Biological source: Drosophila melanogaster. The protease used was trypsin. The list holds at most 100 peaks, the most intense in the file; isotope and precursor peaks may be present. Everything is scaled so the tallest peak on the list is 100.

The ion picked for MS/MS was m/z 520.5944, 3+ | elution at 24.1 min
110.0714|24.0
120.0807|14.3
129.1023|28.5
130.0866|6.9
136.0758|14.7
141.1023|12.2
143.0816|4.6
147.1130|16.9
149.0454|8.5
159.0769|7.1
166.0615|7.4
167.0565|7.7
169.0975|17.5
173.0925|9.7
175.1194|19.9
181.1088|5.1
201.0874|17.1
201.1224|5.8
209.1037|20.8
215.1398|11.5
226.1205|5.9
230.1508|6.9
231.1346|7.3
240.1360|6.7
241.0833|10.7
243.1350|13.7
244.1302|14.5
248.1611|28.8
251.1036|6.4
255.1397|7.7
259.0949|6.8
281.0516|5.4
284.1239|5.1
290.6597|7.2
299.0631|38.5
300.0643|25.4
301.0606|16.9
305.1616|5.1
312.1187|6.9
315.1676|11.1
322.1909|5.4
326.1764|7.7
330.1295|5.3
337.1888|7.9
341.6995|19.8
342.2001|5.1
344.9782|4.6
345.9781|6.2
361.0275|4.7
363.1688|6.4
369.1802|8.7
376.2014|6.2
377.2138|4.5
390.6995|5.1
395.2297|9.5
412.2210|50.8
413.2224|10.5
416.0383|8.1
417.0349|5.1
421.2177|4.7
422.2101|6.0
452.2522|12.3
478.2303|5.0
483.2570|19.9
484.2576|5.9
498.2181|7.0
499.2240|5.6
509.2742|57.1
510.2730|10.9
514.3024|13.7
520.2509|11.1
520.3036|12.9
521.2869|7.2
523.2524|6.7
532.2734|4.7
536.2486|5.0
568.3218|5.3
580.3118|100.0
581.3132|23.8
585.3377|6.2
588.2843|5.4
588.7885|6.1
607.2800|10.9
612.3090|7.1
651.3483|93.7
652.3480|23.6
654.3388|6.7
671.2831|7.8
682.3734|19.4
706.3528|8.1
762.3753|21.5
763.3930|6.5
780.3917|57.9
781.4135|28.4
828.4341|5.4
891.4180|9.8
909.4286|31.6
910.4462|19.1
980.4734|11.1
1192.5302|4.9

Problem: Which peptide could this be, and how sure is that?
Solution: {"KDPAPAAEEAAGGFTK": "99%"}

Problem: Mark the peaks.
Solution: 120.0807 Imm-F | 129.1023 y1-H2O | 130.0866 y1-NH3 | 141.1023 internal PA-CO | 143.0816 internal AA | 147.1130 y1 | 169.0975 internal PA | 173.0925 internal AE-CO | 201.0874 internal AE | 226.1205 b2-H2O | 230.1508 y2-H2O | 231.1346 y2-NH3 | 240.1360 internal APA | 241.0833 internal EE-H2O | 244.1302 b2 | 248.1611 y2 | 255.1397 b5++ | 259.0949 internal EE | 284.1239 internal DPA | 290.6597 b6++ | 312.1187 internal AEE-H2O | 326.1764 b7++ | 330.1295 internal AEE | 337.1888 internal PAPA | 363.1688 internal GGFT | 369.1802 internal PAAE | 390.6995 b8++ | 395.2297 y3 | 412.2210 b4 | 413.2224 b4 isotope | 452.2522 y4 | 498.2181 internal PAAEE | 509.2742 b5 | 510.2730 b5 isotope | 580.3118 b6 | 581.3132 b6 isotope | 651.3483 b7 | 652.3480 b7 isotope | 762.3753 b8-H2O | 780.3917 b8 | 891.4180 b9-H2O | 909.4286 b9 | 980.4734 b10

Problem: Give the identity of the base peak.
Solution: Peak m/z 580.3118 -> b6: the first 6 residues (KDPAPA), charge 1+.

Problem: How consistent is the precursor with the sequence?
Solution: The m/z calculates to 520.5949, so the error is -0.9 ppm.